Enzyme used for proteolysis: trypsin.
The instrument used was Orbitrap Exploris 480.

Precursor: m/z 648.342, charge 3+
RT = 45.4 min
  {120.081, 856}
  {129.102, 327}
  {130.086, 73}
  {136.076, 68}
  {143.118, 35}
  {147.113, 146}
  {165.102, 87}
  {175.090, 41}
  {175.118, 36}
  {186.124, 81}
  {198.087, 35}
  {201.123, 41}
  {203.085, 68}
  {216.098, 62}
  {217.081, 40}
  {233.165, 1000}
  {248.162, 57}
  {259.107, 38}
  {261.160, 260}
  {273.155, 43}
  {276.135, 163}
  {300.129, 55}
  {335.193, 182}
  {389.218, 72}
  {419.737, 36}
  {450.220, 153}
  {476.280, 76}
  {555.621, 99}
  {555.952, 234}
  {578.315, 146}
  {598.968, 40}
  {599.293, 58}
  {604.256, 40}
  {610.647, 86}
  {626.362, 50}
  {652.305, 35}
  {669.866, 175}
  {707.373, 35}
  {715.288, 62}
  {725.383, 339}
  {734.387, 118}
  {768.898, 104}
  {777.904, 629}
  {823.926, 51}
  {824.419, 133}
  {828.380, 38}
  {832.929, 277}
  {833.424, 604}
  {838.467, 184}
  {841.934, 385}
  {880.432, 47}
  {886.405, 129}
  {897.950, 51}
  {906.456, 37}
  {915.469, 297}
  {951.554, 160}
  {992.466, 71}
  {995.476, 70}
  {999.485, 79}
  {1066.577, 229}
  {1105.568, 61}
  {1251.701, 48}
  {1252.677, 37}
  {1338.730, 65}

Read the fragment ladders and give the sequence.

Given a precursor m/z of 648.342 and a charge of 3+, the neutral mass equals 1942.004 Da.

Reading from the C-terminal end, the y series starts at water plus a proton (19.018):
y1 147.113: +128.095 = K
y2 248.162: +101.049 = T
y3 335.193: +87.031 = S
y4 450.220: +115.027 = D
y5 578.315: +128.095 = K
y6 725.383: +147.068 = F
y7 838.467: +113.084 = L/I
y8 951.554: +113.087 = L/I
y9 1066.577: +115.023 = perhaps D
y11 1251.701: +185.124 = possibly G + K
y12 1338.730: +87.029 = S
Whole peptide (MH+) minus the last y ion: 604.28 = an unresolved gap

Beginning at a proton (1.007), read the b ions from the N-terminus:
b2 261.160: +260.153 = possibly F + L/I
b3 389.218: +128.058 = Q
b ion 992.466: +603.248 = an unresolved gap

From b 389.218, y 1338.730 and the neutral mass: 216.07 = possibly D + T, or E + S

These steps get as far as <260.153>Q<216.07>S<185.124><115.023>LLFKDSTK, leaving the gaps open. Any L could be I.

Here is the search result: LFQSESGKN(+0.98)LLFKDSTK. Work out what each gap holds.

LF accounts for the 260.153 gap (calc. 260.152).
SE accounts for the 216.07 gap (calc. 216.075).
GK accounts for the 185.124 gap (calc. 185.116).
N(+0.98) accounts for the 115.023 gap (calc. 115.027).
Its calculated mass is 1942.005 Da, and the precursor gives 1942.004.

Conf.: 99%
Peak labels:
- 120.081: immonium F
- 129.102: y1-18
- 130.086: y1-17
- 147.113: y1
- 186.124: internal-GK
- 198.087: internal-QS-18
- 216.098: internal-QS
- 217.081: internal-SE
- 233.165: a2
- 248.162: y2
- 261.160: b2
- 273.155: internal-SGK
- 276.135: internal-FQ
- 335.193: y3
- 389.218: b3
- 419.737: y7(2+)
- 450.220: y4
- 476.280: y8(2+)
- 578.315: y5
- 610.647: y16(3+)
- 669.866: y12(2+)
- 707.373: y6-18
- 725.383: y6
- 734.387: y13(2+)
- 768.898: y14-18(2+)
- 777.904: y14(2+)
- 832.929: y15-18(2+)
- 833.424: y15-17(2+)
- 838.467: y7
- 841.934: y15(2+)
- 906.456: y16-18(2+)
- 915.469: y16(2+)
- 951.554: y8
- 992.466: b9
- 1066.577: y9
- 1251.701: y11
- 1338.730: y12